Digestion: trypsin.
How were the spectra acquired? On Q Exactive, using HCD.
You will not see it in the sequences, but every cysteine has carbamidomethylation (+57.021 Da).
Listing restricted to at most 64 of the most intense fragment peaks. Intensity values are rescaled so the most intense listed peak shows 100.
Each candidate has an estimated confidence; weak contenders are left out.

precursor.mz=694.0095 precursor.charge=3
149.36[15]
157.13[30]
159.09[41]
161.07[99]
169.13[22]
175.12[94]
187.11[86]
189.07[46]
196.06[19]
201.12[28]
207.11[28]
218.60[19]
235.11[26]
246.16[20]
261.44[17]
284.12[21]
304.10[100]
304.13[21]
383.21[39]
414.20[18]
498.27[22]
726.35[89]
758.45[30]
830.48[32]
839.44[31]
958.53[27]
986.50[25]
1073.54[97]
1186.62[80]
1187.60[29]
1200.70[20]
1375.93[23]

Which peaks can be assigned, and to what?
175.12 y1 +R | 383.21 y3 +AH | 726.35 y6 +EDV | 839.44 y7 +I | 986.50 y8 +F | 1073.54 y9 +S | 1186.62 y10 +L | 189.07 b2 +GM | 304.10 b3 +D | 161.07 a2 | 187.11 internal VS | 201.12 internal LS | 207.11 internal SF-CO | 235.11 internal SF

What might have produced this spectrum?
* GMDVSFSGILSFIEDVAHR - 99%

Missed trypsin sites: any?
No missed cleavages.

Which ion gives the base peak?
m/z 304.10 is due to b3, that is, the first 3 residues (GMD), charge 1+.

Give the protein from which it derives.
tRNA N6-adenosine threonylcarbamoyltransferase (OSGEP, Q9NPF4), residues 199 to 217.

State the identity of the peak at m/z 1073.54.
Ion: y9. m/z: 1073.54. Corresponds to the last 9 residues (SFIEDVAHR), charge 1+.